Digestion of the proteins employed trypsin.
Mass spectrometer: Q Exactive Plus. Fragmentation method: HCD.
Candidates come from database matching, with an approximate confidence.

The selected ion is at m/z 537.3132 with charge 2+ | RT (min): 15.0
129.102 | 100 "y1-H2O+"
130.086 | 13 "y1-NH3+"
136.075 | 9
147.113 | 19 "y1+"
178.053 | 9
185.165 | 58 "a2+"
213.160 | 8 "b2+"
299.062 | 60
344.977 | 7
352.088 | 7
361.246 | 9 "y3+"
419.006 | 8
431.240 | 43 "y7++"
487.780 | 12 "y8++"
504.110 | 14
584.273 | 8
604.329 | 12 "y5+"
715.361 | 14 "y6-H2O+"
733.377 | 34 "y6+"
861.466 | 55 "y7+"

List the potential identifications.
VLKENETLK
Match probability: 99%